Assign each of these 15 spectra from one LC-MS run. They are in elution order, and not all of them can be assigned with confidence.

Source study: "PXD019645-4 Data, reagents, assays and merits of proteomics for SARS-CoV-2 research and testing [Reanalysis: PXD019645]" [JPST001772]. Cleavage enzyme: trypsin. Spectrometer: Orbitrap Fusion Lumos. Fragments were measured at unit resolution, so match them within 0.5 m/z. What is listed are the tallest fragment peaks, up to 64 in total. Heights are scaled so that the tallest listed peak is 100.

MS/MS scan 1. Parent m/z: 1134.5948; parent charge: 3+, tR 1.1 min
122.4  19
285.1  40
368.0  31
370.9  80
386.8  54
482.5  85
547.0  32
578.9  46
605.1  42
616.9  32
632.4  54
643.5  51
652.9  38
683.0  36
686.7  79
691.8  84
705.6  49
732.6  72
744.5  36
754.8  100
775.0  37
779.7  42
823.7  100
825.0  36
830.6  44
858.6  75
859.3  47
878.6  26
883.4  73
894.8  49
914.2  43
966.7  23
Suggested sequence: no reliable match
Precursor neutral mass: 3400.763 Da

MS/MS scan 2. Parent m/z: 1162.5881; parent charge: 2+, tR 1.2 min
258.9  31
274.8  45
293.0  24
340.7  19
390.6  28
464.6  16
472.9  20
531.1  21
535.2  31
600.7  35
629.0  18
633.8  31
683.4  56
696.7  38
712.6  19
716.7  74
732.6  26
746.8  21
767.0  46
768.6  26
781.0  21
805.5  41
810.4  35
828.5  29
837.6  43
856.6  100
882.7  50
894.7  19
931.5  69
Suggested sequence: unknown
Precursor neutral mass: 2323.162 Da

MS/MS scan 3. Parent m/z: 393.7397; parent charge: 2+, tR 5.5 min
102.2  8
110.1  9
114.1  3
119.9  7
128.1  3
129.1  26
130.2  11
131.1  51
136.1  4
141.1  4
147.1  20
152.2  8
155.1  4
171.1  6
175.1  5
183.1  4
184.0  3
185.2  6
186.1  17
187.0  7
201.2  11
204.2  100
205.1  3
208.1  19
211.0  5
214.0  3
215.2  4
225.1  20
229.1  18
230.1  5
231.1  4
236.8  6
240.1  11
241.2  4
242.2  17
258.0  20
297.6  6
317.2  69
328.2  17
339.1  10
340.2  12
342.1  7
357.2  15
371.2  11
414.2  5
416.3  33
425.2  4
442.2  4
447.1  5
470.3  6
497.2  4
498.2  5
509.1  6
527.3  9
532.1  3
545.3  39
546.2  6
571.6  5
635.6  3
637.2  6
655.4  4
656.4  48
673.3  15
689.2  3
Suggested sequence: LQEVIGK
Confidence: 0.95
Other contenders: n/a
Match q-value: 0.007
Precursor neutral mass: 785.465 Da
What each peak is:
y1: 147.1
y2: 204.2
y3: 317.2
y4: 416.3
y5: 545.3
y6: 673.3
b2: 242.2
b3: 371.2
b4: 470.3
y1-H2O: 129.1
y2-H2O: 186.1
y5-H2O: 527.3
y6-H2O: 655.4
y6-NH3: 656.4
y6-H2O^2+: 328.2
b2-NH3: 225.1
y5 M+1: 546.2

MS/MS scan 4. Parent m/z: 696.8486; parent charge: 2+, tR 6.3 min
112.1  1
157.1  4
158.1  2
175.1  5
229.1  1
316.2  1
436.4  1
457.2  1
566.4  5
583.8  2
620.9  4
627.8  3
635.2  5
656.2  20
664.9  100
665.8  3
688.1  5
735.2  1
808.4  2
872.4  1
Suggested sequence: RPIQVM(+15.99)MMGSAR
Confidence: 0.35
Other contenders: RPIQVMM(+15.99)MGSAR (0.20)
Precursor neutral mass: 1391.683 Da
What each peak is for the first candidate:
y1: 175.1
b7: 872.4
y1-H2O: 157.1
y6-NH3: 635.2
a5: 566.4
prec-H2O^2+: 688.1

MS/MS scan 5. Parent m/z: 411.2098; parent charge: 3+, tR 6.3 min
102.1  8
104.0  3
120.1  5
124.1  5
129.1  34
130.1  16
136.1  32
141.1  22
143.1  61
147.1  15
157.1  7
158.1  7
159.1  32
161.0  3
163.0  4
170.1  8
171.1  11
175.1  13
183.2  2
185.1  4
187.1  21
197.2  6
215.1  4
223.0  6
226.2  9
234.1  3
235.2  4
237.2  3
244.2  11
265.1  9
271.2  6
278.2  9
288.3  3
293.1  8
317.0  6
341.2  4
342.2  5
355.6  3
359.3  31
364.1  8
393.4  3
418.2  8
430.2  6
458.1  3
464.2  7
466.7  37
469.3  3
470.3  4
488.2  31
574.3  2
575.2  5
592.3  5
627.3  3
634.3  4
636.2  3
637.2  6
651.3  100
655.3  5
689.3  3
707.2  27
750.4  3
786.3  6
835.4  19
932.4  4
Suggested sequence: GEIPKDQWMK
Confidence: 0.99
Other contenders: n/a
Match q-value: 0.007
Precursor neutral mass: 1230.608 Da
What each peak is:
y1: 147.1
y2: 278.2
y3: 464.2
y4: 592.3
y5: 707.2
y6: 835.4
y6^2+: 418.2
y7^2+: 466.7
b2: 187.1
y1-H2O: 129.1
y4-H2O: 574.3
y5-H2O: 689.3
b7-H2O: 750.4
imm(M): 104.0
imm(W): 159.1

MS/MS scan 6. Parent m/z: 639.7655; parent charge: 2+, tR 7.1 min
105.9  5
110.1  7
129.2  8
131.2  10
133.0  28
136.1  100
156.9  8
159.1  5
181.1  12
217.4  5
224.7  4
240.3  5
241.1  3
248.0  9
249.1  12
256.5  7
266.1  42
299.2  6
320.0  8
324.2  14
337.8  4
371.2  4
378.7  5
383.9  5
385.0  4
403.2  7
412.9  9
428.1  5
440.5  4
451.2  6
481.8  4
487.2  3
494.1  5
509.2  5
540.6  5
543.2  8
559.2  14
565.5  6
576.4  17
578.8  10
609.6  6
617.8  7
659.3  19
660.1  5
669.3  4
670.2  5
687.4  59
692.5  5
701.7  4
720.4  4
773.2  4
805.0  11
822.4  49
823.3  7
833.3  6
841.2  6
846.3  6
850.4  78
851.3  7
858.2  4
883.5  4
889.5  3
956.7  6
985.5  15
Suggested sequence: RVDGMQYYC(+57.02)S
Confidence: 0.99
Other contenders: n/a
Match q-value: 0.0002
Precursor neutral mass: 1277.516 Da
What each peak is:
y2: 266.1
y5: 720.4
b3: 371.2
b4: 428.1
b5: 559.2
b6: 687.4
b7: 850.4
y2-H2O: 248.0
y2-NH3: 249.1
b6-H2O: 669.3
b6-NH3: 670.2
a1: 129.2
a6: 659.3
a8: 985.5
imm(Y): 136.1

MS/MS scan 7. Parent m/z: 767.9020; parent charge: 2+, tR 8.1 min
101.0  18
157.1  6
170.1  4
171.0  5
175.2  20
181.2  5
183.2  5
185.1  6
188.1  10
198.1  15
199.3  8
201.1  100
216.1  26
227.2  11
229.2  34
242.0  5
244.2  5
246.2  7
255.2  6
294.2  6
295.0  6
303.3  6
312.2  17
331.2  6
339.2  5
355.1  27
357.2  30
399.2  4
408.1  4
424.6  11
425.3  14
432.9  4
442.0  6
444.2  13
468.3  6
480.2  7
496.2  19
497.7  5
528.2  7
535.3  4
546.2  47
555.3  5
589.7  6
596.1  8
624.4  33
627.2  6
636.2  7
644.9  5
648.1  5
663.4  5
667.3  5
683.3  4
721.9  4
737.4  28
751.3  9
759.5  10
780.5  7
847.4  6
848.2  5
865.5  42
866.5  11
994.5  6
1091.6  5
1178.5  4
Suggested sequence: DIQSPEQIQALHR
Confidence: 0.99
Other contenders: n/a
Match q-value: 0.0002
Precursor neutral mass: 1533.789 Da
What each peak is:
y1: 175.2
y2: 312.2
y3: 425.3
y4: 496.2
y5: 624.4
y6: 737.4
y7: 865.5
y8: 994.5
y9: 1091.6
y9^2+: 546.2
b2: 229.2
b3: 357.2
b4: 444.2
y1-H2O: 157.1
y2-H2O: 294.2
b3-H2O: 339.2
b7-H2O: 780.5
a2: 201.1
y7 M+1: 866.5

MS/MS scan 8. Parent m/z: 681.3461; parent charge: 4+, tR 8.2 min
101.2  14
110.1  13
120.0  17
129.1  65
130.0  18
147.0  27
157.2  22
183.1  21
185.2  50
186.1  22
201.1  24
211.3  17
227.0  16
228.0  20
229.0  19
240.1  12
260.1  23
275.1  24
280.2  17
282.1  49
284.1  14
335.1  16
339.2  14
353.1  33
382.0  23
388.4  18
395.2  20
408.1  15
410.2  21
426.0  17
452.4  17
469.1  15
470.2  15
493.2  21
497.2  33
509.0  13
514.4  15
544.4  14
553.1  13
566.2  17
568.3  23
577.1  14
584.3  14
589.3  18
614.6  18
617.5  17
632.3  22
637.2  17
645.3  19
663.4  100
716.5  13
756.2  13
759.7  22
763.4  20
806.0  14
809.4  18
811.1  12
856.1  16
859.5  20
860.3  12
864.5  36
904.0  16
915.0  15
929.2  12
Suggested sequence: not identified
Precursor neutral mass: 2721.355 Da

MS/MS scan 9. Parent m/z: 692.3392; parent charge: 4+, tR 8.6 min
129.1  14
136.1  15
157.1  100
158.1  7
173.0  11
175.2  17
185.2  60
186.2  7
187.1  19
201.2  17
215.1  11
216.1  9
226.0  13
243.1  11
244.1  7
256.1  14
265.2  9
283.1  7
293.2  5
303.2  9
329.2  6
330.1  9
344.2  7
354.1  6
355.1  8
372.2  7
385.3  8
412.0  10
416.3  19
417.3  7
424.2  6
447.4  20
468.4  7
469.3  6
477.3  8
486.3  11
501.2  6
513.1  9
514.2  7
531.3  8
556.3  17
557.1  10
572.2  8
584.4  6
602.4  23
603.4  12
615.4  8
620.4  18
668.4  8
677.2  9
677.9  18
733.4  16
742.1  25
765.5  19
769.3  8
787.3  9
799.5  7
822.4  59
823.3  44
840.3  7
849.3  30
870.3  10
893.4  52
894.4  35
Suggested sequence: ALAEENKNTVDVENGASMAGYADLKR
Confidence: 0.99
Other contenders: n/a
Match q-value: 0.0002
Precursor neutral mass: 2765.328 Da
What each peak is:
y1: 175.2
y2: 303.2
y3: 416.3
y4: 531.3
y5: 602.4
y6: 765.5
y7: 822.4
y8: 893.4
y8^2+: 447.4
y10^2+: 556.3
y12^2+: 620.4
y14^2+: 742.1
b2: 185.2
b3: 256.1
b4: 385.3
b8: 870.3
a2 or y1-H2O: 157.1
b9^2+ or a5: 486.3
imm(Y): 136.1
y3 M+1: 417.3
y5 M+1: 603.4
y8 M+1: 894.4

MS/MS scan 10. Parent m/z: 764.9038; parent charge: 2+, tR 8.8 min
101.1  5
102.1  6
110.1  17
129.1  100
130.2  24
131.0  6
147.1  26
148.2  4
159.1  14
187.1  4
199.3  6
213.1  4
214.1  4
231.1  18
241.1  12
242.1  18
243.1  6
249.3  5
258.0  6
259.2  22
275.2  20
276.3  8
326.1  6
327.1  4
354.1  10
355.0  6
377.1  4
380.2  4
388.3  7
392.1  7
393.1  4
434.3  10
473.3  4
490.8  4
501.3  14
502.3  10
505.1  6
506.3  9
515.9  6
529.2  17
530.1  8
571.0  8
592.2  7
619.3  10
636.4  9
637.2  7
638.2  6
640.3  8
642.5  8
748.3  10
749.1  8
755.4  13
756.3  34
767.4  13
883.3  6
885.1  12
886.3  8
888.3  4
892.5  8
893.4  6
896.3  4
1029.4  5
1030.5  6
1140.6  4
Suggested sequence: EELQHEFDLLKK
Confidence: 0.99
Other contenders: n/a
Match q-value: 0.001
Precursor neutral mass: 1527.793 Da
What each peak is:
y1: 147.1
y2: 275.2
y3: 388.3
y4: 501.3
y7: 892.5
b2: 259.2
y1-H2O: 129.1
y9-NH3: 1140.6
b2-H2O: 241.1
b3-H2O: 354.1
b5-H2O: 619.3
b6-H2O: 748.3
b7-NH3: 896.3
a1: 102.1
a2: 231.1
prec-H2O^2+: 756.3
imm(H): 110.1

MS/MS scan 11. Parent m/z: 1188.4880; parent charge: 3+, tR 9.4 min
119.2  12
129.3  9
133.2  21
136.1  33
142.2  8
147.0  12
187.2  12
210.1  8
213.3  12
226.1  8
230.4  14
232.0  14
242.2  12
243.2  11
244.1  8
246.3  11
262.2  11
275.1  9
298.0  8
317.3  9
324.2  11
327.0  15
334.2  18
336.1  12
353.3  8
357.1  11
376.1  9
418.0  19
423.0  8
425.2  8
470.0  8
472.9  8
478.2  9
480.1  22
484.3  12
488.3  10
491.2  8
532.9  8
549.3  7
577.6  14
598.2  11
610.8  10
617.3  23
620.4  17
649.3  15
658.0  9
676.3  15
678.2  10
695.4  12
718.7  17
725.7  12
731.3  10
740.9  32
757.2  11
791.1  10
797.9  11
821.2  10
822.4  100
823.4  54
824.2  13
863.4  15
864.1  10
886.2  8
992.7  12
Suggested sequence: LTC(+57.02)NKPC(+57.02)C(+57.02)DSGDAIYYC(+57.02)ATC(+57.02)SEDPGSTYAVK
Confidence: 0.90
Other contenders: n/a
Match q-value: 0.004
Precursor neutral mass: 3562.442 Da
What each peak is:
y1: 147.0
y2: 246.3
y3: 317.3
y8: 822.4
b5: 617.3
b3-H2O: 357.1
a2: 187.2
imm(Y): 136.1

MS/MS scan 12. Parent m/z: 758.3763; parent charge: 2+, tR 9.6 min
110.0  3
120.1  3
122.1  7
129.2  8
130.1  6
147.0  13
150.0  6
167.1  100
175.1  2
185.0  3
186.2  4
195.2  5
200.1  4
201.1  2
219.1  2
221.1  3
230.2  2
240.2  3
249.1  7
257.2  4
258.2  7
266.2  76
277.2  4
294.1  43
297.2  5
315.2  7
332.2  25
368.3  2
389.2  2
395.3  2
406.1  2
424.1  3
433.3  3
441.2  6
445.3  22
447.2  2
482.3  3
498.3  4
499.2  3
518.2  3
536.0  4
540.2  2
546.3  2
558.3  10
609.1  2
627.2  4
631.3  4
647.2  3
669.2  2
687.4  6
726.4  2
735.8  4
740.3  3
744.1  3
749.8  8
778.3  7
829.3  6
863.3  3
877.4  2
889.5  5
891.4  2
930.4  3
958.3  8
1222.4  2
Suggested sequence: none found
Precursor neutral mass: 1514.738 Da

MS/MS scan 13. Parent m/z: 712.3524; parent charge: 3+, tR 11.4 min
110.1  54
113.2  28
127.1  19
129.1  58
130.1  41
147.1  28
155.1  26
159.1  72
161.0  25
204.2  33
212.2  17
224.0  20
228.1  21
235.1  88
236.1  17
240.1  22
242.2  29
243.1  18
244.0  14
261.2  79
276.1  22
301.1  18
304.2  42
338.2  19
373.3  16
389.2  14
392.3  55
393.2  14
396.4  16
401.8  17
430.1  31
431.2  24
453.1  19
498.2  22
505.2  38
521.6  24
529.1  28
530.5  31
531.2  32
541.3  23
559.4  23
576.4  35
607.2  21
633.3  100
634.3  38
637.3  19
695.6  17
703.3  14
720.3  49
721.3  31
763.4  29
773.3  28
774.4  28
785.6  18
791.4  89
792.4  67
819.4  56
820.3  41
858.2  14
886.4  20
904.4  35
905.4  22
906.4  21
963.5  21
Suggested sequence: HPSLNGGGALNGPGSWGALMGGK
Confidence: 0.99
Other contenders: n/a
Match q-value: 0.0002
Precursor neutral mass: 2134.035 Da
What each peak is:
y1: 147.1
y2: 204.2
y3: 261.2
y4: 392.3
y5: 505.2
y6: 576.4
y7: 633.3
y8: 819.4
y9: 906.4
y10: 963.5
y12^2+: 559.4
b2: 235.1
b8: 720.3
b9: 791.4
b9^2+: 396.4
b10: 904.4
y1-H2O: 129.1
b9-H2O: 773.3
b9-NH3: 774.4
b10-H2O: 886.4
a9: 763.4
y11^2+ or b5-H2O: 531.2
imm(H): 110.1
imm(W): 159.1
y4 M+1: 393.2
y7 M+1: 634.3
b10 M+1: 905.4

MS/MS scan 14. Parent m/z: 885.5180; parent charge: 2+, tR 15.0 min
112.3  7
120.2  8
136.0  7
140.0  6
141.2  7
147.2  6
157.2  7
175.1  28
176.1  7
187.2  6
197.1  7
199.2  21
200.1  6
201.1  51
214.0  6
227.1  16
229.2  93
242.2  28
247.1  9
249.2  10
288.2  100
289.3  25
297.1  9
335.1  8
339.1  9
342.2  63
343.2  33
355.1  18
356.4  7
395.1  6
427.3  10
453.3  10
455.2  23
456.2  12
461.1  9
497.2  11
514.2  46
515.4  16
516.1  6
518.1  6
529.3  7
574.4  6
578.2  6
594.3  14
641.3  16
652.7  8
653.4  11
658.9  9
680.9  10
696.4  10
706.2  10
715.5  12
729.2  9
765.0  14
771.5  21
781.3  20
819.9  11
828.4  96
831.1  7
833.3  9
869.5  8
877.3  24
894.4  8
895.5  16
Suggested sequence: DLLLQLYLQRPELR
Confidence: 0.99
Other contenders: n/a
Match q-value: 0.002
Precursor neutral mass: 1769.021 Da
What each peak is:
y1: 175.1
y2: 288.2
y4: 514.2
y9^2+: 594.3
y12^2+: 771.5
y13^2+: 828.4
b2: 229.2
b3: 342.2
b4: 455.2
b6: 696.4
y1-H2O: 157.2
y4-NH3: 497.2
y5-NH3: 653.4
y6-NH3: 781.3
y7-NH3: 894.4
a2: 201.1
a4: 427.3
imm(Y): 136.0
y4 M+1: 515.4

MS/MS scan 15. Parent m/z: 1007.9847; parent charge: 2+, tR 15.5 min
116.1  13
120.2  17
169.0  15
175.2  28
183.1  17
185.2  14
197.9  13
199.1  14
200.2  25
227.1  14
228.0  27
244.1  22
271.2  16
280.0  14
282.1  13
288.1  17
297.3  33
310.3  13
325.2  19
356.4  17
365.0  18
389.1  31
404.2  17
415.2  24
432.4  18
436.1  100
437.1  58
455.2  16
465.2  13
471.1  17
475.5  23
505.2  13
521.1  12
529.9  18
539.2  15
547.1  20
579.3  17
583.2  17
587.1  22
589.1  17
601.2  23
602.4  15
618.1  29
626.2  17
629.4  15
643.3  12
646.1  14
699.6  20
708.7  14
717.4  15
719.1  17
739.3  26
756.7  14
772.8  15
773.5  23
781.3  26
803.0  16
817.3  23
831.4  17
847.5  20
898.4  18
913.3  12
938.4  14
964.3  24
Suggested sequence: none found
Precursor neutral mass: 2013.955 Da